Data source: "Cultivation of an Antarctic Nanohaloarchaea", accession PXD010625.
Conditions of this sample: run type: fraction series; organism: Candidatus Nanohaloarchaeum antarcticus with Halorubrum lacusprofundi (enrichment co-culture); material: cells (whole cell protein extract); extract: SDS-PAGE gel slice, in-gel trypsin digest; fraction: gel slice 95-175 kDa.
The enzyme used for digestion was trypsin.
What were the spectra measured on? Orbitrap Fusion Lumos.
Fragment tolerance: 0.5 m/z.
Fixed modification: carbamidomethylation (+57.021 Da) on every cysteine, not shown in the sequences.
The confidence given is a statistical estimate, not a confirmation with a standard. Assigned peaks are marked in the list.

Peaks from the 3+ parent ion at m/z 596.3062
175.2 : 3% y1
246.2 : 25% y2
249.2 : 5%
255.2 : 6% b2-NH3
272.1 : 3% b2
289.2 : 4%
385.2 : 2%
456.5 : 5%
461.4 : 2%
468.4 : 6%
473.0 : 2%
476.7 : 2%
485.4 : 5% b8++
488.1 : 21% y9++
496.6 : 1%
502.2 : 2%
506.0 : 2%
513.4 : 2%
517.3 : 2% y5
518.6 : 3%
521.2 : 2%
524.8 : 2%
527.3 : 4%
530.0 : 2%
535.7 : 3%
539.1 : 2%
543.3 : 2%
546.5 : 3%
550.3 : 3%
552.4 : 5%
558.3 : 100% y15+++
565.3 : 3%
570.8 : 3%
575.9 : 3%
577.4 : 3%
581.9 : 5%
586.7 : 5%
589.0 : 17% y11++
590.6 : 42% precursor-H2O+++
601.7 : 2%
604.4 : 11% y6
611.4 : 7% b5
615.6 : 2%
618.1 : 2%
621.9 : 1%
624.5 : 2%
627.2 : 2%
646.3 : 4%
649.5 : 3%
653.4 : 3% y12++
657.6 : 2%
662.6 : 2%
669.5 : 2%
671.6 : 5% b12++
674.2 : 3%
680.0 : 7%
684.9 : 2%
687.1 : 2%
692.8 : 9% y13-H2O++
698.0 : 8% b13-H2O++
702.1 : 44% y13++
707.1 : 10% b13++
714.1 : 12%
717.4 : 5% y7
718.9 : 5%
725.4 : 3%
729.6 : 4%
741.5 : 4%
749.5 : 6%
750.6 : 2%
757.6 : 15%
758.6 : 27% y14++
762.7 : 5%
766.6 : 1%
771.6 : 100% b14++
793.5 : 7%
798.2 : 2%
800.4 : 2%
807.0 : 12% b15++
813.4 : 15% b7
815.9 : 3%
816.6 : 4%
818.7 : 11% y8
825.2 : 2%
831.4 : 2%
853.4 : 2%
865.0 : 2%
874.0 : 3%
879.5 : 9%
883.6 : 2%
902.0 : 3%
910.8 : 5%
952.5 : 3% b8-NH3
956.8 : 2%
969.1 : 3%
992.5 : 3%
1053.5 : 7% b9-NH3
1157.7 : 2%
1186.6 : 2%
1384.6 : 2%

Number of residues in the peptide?
Number of residues: 16.

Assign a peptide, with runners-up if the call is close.
DRLPESDRTISAAEAR (confidence 0.99)

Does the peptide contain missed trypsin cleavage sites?
Missed cleavages: 2; C-terminal to R2 and R8.

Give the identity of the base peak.
Peak m/z 771.6 -> b14++: the first 14 residues (DRLPESDRTISAAE), charge 2+.

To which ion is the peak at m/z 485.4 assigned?
For m/z 485.4, the assignment is b8++: the first 8 residues (DRLPESDR), charge 2+.

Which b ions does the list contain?
b2, b5, b7, b8, b12, b13, b14 and b15.